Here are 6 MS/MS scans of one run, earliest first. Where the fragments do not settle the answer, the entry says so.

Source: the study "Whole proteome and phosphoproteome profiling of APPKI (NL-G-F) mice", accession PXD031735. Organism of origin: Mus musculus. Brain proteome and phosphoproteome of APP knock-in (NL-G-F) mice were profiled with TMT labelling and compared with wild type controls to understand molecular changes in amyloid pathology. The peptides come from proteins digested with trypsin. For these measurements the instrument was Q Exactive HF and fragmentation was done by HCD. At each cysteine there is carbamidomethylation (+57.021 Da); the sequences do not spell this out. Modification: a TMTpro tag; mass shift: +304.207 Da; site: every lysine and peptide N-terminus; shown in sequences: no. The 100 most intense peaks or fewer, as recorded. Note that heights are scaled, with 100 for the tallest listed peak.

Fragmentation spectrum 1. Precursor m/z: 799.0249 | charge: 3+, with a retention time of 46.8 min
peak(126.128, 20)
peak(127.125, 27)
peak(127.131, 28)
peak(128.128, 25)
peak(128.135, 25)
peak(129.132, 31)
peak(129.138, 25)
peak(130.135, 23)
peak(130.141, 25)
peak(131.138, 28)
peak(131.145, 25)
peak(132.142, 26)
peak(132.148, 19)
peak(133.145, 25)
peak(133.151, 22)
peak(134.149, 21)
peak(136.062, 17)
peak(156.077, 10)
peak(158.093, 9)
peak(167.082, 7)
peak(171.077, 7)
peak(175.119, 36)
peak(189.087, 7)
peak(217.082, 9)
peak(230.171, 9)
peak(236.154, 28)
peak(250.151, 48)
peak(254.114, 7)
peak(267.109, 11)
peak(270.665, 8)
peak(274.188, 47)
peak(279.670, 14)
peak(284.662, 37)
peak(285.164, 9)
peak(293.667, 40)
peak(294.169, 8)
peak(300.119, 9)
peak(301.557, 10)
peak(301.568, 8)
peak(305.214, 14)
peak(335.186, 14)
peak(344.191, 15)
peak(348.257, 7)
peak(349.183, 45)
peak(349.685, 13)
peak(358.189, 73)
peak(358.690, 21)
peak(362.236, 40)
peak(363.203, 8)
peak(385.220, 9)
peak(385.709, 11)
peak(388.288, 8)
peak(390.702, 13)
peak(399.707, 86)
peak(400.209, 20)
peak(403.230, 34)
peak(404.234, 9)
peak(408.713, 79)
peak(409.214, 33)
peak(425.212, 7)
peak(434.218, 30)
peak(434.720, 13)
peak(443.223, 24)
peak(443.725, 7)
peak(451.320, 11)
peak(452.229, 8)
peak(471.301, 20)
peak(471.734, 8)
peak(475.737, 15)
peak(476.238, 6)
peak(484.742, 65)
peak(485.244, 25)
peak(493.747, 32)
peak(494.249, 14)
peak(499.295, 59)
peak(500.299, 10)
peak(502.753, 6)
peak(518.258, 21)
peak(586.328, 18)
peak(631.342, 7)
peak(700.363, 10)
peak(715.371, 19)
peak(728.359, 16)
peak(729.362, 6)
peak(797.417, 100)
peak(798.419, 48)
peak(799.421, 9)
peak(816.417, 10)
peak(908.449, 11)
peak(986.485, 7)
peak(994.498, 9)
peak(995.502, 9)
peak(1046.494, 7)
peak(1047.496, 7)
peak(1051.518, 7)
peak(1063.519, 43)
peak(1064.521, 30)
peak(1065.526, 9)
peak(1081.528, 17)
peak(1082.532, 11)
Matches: {"GHSETS(ph)TLSSQPS(ph)IDEVR isolated at M+1": "50%", "GHSETST(ph)LSSQPS(ph)IDEVR isolated at M+1": "30%", "GHSETSTLS(ph)SQPS(ph)IDEVR isolated at M+1": "5%"}
The peaks do not settle the modification site.
What each peak is, assuming the first: 126.128 = tag reporter | 127.125 = tag reporter | 127.131 = tag reporter | 128.128 = tag reporter | 128.135 = tag reporter | 129.132 = tag reporter | 129.138 = tag reporter | 130.135 = tag reporter | 130.141 = tag reporter | 131.138 = tag reporter | 131.145 = tag reporter | 132.142 = tag reporter | 132.148 = tag reporter | 133.145 = tag reporter | 133.151 = tag reporter | 134.149 = tag reporter | 158.093 = y1-NH3 | 175.119 = y1 | 189.087 = int. SE-CO | 217.082 = int. SE | 250.151 = b2²⁺ | 274.188 = y2 | 284.662 = b3-H2O²⁺ | 285.164 = b3-H2O²⁺ M+1 | 293.667 = b3²⁺ | 294.169 = b3²⁺ M+1 | 305.214 = whole tag | 349.183 = b4-H2O²⁺ | 349.685 = b4-H2O²⁺ M+1 | 358.189 = b4²⁺ | 358.690 = b4²⁺ M+1 | 362.236 = b1 | 385.220 = y3-H2O | 399.707 = b5-H2O²⁺ | 400.209 = b5-H2O²⁺ M+1 | 403.230 = y3 | 404.234 = y3 M+1 | 408.713 = b5²⁺ | 409.214 = b5²⁺ M+1 | 443.223 = b6-H3PO4²⁺ | 443.725 = b6-H3PO4²⁺ M+1 | 471.301 = a2 | 493.747 = b7-H3PO4²⁺ | 494.249 = b7-H3PO4²⁺ M+1 | 499.295 = b2 | 500.299 = b2 M+1 | 518.258 = y4 | 586.328 = b3 | 631.342 = y5 | 700.363 = y6-H3PO4 | 715.371 = b4 | 797.417 = y7-H3PO4 | 798.419 = y7-H3PO4 M+1 | 799.421 = y7-H3PO4 M+2 | 816.417 = b5 | 986.485 = b7-H3PO4

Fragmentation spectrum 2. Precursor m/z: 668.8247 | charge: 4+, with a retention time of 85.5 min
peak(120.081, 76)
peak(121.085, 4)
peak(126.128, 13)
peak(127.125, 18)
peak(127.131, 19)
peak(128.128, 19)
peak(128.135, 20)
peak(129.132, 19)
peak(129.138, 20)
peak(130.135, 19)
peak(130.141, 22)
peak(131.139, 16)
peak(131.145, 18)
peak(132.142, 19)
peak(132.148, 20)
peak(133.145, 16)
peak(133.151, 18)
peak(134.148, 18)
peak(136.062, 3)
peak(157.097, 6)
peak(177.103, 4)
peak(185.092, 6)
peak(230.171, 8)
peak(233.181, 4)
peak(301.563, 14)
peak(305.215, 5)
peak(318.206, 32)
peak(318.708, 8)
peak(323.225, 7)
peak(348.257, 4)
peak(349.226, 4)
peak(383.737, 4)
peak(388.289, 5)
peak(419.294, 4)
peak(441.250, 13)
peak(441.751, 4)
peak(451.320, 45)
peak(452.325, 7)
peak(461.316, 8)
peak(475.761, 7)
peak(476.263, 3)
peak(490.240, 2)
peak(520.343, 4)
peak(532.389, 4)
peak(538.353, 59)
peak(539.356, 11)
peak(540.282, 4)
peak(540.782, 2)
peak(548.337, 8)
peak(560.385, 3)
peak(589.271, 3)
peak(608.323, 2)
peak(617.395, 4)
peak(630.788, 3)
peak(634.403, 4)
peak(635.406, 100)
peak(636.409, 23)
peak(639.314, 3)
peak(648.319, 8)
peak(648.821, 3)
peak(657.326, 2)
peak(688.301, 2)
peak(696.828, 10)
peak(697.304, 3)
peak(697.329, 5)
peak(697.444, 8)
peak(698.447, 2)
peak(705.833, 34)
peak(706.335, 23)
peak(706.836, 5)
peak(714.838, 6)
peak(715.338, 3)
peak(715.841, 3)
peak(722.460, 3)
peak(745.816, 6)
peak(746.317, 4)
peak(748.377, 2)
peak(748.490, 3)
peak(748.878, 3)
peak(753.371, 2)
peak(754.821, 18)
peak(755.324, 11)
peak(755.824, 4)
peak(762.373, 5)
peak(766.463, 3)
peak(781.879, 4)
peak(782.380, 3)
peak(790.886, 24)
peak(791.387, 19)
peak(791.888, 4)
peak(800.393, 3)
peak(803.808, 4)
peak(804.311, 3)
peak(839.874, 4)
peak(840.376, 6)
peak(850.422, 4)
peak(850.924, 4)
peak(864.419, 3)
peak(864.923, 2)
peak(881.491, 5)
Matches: {"RVHS(ph)DS(ph)ETDDIGFIPSK isolated at M+1": "98%"}
Mods: phosphorylation on S4 and phosphorylation on S6
What each peak is: 120.081 = imm(F) | 121.085 = imm(F) M+1 | 126.128 = tag reporter | 127.125 = tag reporter | 127.131 = tag reporter | 128.128 = tag reporter | 128.135 = tag reporter | 129.132 = tag reporter | 129.138 = tag reporter | 130.135 = tag reporter | 130.141 = tag reporter | 131.139 = tag reporter | 131.145 = tag reporter | 132.142 = tag reporter | 132.148 = tag reporter | 133.145 = tag reporter | 133.151 = tag reporter | 134.148 = tag reporter | 157.097 = int. PS-CO | 185.092 = int. PS | 305.215 = whole tag | 318.206 = y3²⁺ | 318.708 = y3²⁺ M+1 | 349.226 = b3²⁺ | 383.737 = b4-H3PO4²⁺ | 441.250 = b5-H3PO4²⁺ | 441.751 = b5-H3PO4²⁺ M+1 | 451.320 = y1 | 452.325 = y1 M+1 | 461.316 = b1 | 490.240 = b5²⁺ | 520.343 = y2-H2O | 532.389 = a2 | 538.353 = y2 | 539.356 = y2 M+1 | 560.385 = b2 | 589.271 = b7-H3PO4²⁺ | 617.395 = y3-H2O | 635.406 = y3 | 636.409 = y3 M+1 | 697.304 = b9-H3PO4²⁺ | 697.444 = b3 | 698.447 = b3 M+1 | 748.490 = y4 | 754.821 = b10-H3PO4²⁺ | 755.324 = b10-H3PO4²⁺ M+1 | 755.824 = b10-H3PO4²⁺ M+2 | 766.463 = b4-H3PO4 | 803.808 = b10²⁺ | 804.311 = b10²⁺ M+1 | 839.874 = b12-H3PO4²⁺ | 840.376 = b12-H3PO4²⁺ M+1 | 881.491 = b5-H3PO4

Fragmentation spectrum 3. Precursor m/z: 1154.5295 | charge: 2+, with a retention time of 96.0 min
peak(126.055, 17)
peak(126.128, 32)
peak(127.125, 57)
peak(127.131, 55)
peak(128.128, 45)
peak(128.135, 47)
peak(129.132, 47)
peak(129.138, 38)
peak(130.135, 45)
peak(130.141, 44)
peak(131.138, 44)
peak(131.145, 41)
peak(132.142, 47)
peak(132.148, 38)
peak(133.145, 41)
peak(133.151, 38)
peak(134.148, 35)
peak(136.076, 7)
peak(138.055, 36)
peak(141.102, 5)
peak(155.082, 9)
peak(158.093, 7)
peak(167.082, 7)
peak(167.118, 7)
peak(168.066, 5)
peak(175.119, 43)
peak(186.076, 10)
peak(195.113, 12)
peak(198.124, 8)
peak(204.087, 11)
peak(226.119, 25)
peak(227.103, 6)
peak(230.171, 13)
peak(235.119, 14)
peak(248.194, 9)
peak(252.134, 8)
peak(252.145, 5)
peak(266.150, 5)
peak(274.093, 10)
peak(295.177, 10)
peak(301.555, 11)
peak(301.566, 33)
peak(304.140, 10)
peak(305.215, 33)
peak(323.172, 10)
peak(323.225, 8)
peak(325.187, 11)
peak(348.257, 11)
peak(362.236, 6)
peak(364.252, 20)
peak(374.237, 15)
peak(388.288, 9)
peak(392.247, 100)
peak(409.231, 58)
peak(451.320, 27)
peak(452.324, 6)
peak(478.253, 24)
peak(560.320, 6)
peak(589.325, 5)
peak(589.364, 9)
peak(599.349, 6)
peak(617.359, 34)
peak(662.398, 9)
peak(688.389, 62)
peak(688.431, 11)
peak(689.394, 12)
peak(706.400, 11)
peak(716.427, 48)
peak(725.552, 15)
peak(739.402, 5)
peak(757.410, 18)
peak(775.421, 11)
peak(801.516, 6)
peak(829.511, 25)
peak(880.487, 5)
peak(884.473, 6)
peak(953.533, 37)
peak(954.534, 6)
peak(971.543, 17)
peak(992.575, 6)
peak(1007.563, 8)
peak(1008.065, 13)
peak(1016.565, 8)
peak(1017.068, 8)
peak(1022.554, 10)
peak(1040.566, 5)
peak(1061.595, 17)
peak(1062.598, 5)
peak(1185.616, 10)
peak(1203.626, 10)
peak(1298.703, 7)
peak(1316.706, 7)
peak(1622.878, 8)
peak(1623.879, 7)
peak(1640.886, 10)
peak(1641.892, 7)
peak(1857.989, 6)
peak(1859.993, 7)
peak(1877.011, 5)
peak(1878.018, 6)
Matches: {"SPQVLY(ph)S(ph)PVSPLS(ph)PHR": "65%", "SPQVLYS(ph)PVS(ph)PLS(ph)PHR": "30%"}
The peaks do not settle the modification site.
What each peak is, assuming the first: 126.128 = tag reporter | 127.125 = tag reporter | 127.131 = tag reporter | 128.128 = tag reporter | 128.135 = tag reporter | 129.132 = tag reporter | 129.138 = tag reporter | 130.135 = tag reporter | 130.141 = tag reporter | 131.138 = tag reporter | 131.145 = tag reporter | 132.142 = tag reporter | 132.148 = tag reporter | 133.145 = tag reporter | 133.151 = tag reporter | 134.148 = tag reporter | 136.076 = imm(Y) | 158.093 = y1-NH3 | 175.119 = y1 | 305.215 = whole tag | 325.187 = int. PQV | 364.252 = a1 | 392.247 = b1 | 409.231 = y3 | 478.253 = y4-H3PO4 | 589.364 = a3 | 599.349 = b3-H2O | 617.359 = b3 | 688.389 = y6-H3PO4 | 688.431 = a4 | 689.394 = y6-H3PO4 M+1 | 716.427 = b4 | 775.421 = y7-H3PO4 | 801.516 = a5 | 829.511 = b5 | 971.543 = y9-H3PO4

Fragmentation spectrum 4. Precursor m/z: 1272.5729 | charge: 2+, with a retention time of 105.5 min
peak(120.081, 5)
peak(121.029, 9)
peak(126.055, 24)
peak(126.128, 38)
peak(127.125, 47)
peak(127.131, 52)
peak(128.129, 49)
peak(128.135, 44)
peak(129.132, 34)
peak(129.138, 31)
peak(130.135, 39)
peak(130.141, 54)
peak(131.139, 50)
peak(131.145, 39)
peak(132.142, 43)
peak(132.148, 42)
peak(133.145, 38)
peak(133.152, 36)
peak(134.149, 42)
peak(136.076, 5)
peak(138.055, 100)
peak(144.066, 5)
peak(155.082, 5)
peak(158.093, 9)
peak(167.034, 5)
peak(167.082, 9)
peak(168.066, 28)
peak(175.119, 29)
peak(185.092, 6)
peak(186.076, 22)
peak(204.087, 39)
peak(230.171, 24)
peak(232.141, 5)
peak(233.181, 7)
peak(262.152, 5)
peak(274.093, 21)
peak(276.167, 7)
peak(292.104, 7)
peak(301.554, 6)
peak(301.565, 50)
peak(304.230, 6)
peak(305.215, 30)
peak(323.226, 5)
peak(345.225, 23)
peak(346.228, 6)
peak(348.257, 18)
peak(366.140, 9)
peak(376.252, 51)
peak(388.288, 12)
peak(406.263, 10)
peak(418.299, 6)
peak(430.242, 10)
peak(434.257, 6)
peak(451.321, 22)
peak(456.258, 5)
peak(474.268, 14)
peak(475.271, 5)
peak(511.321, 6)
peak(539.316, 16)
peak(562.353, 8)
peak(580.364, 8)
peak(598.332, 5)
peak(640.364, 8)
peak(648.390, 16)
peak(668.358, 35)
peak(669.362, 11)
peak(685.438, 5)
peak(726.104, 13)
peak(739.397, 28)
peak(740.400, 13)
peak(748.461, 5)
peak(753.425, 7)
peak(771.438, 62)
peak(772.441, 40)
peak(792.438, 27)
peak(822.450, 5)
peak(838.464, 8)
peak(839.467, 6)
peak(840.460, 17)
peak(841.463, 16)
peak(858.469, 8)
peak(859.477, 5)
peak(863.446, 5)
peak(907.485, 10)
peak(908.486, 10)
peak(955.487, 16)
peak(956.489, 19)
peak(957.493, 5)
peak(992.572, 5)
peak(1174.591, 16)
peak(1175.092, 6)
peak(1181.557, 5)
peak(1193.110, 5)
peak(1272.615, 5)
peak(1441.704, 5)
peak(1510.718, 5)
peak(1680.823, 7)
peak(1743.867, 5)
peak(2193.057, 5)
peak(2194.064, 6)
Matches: {"AYEAVS(ph)IEQDDS(ph)PSLELGR isolated at M+1": "95%"}
Mods: phosphorylation on S6 and phosphorylation on S12
What each peak is: 126.128 = tag reporter | 127.125 = tag reporter | 127.131 = tag reporter | 128.129 = tag reporter | 128.135 = tag reporter | 129.132 = tag reporter | 129.138 = tag reporter | 130.135 = tag reporter | 130.141 = tag reporter | 131.139 = tag reporter | 131.145 = tag reporter | 132.142 = tag reporter | 132.148 = tag reporter | 133.145 = tag reporter | 133.152 = tag reporter | 134.149 = tag reporter | 136.076 = imm(Y) | 158.093 = y1-NH3 | 175.119 = y1 | 232.141 = y2 | 305.215 = whole tag | 345.225 = y3 | 346.228 = y3 M+1 | 348.257 = a1 | 376.252 = b1 | 456.258 = y4-H2O | 474.268 = y4 | 475.271 = y4 M+1 | 511.321 = a2 | 539.316 = b2 | 640.364 = a3 | 668.358 = b3 | 669.362 = b3 M+1 | 739.397 = b4 | 740.400 = b4 M+1 | 753.425 = y7-H2O | 771.438 = y7 | 772.441 = y7 M+1 | 838.464 = b5 | 839.467 = b5 M+1 | 840.460 = y8-H3PO4 | 841.463 = y8-H3PO4 M+1 | 907.485 = b6-H3PO4 | 908.486 = b6-H3PO4 M+1 | 955.487 = y9-H3PO4 | 956.489 = y9-H3PO4 M+1 | 957.493 = y9-H3PO4 M+2

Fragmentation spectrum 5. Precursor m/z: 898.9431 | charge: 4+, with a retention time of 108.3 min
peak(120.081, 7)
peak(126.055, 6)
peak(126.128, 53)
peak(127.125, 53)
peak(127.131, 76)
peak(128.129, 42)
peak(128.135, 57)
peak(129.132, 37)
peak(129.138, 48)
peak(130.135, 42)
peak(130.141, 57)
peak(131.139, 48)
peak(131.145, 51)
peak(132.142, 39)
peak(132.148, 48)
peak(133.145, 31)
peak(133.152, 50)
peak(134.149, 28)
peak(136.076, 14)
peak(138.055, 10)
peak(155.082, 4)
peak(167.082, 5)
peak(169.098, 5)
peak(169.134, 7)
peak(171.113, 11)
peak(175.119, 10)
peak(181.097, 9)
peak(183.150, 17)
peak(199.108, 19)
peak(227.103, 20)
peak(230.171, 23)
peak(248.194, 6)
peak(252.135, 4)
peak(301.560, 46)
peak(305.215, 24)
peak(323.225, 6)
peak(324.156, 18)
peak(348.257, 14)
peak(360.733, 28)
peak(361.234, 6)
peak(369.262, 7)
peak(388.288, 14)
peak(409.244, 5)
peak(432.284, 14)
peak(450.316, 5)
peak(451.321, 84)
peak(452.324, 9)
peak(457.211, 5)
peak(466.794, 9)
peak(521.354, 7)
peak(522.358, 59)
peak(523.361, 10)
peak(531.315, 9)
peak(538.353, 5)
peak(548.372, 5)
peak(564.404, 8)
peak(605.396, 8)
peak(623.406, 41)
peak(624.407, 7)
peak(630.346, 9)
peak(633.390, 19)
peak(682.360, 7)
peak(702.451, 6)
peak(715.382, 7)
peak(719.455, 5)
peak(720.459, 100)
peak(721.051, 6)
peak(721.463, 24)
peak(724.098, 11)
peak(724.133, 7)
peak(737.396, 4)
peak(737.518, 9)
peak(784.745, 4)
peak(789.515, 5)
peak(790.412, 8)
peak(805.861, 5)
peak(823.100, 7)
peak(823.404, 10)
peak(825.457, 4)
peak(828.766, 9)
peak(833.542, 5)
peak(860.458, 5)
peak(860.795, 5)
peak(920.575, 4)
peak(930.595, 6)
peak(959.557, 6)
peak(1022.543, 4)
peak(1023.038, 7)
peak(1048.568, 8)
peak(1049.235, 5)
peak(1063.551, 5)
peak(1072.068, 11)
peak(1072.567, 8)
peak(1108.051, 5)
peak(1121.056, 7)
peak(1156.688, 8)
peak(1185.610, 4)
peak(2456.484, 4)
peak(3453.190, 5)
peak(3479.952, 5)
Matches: unknown

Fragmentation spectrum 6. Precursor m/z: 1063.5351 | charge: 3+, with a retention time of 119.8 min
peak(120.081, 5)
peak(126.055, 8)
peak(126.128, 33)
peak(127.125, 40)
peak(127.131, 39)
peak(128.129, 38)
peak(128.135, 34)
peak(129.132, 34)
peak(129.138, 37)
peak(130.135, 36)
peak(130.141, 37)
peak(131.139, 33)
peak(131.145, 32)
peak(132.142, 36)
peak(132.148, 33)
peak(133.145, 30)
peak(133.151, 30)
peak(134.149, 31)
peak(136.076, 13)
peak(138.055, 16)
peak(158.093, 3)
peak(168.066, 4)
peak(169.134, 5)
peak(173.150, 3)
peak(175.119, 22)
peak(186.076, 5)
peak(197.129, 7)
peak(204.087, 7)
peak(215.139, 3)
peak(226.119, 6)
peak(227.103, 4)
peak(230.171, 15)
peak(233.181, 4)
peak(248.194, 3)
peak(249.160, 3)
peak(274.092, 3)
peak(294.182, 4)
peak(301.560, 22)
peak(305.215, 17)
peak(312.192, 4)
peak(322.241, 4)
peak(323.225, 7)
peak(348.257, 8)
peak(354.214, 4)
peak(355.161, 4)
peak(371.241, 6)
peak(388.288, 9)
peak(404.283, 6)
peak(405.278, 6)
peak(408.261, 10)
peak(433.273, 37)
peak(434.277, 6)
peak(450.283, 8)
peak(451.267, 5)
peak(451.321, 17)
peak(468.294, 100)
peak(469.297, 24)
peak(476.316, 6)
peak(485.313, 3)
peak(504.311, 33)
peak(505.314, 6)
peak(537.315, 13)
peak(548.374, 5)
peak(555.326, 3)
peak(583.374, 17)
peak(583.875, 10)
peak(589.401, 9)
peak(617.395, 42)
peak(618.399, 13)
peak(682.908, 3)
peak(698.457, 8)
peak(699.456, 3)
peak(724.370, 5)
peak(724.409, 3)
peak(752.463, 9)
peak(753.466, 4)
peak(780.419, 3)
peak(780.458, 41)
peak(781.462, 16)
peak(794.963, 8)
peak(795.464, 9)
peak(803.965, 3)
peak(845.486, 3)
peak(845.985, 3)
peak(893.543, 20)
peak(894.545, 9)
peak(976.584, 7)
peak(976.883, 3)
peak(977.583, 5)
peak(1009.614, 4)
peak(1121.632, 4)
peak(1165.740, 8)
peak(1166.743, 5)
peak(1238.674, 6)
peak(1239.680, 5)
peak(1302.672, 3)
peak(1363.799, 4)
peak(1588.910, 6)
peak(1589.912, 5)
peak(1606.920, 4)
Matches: {"QALYLM(ox)FDT(ph)PQESPVKS(ph)PPVR isolated at M+1": "95%"}
Mods: oxidation on M6, phosphorylation on T9 and phosphorylation on S17
What each peak is: 120.081 = imm(F) | 126.128 = tag reporter | 127.125 = tag reporter | 127.131 = tag reporter | 128.129 = tag reporter | 128.135 = tag reporter | 129.132 = tag reporter | 129.138 = tag reporter | 130.135 = tag reporter | 130.141 = tag reporter | 131.139 = tag reporter | 131.145 = tag reporter | 132.142 = tag reporter | 132.148 = tag reporter | 133.145 = tag reporter | 133.151 = tag reporter | 134.149 = tag reporter | 136.076 = imm(Y) | 158.093 = y1-NH3 | 169.134 = int. PV-CO | 175.119 = y1 | 197.129 = int. PV | 226.119 = int. PQ | 294.182 = int. PPV | 305.215 = whole tag | 354.214 = y3-NH3 | 355.161 = int. PQE | 371.241 = y3 | 405.278 = a1 | 433.273 = b1 | 434.277 = b1 M+1 | 450.283 = y4-H2O | 451.267 = y4-NH3 | 468.294 = y4 | 469.297 = y4 M+1 | 476.316 = a2 | 485.313 = y6-H3PO4²⁺ | 504.311 = b2 | 505.314 = b2 M+1 | 537.315 = y5-H3PO4 | 583.374 = y8-H3PO4²⁺ | 583.875 = y8-H3PO4²⁺ M+1 | 589.401 = a3 | 617.395 = b3 | 618.399 = b3 M+1 | 752.463 = a4 | 753.466 = a4 M+1 | 780.458 = b4 | 781.462 = b4 M+1 | 803.965 = y12-H3PO4²⁺ | 893.543 = b5 | 894.545 = b5 M+1 | 976.584 = b6-CH4SO | 977.583 = b6-CH4SO M+1 | 1165.740 = y8-H3PO4 | 1166.743 = y8-H3PO4 M+1 | 1238.674 = b8-CH4SO | 1239.680 = b8-CH4SO M+1 | 1302.672 = b8 | 1606.920 = y12-H3PO4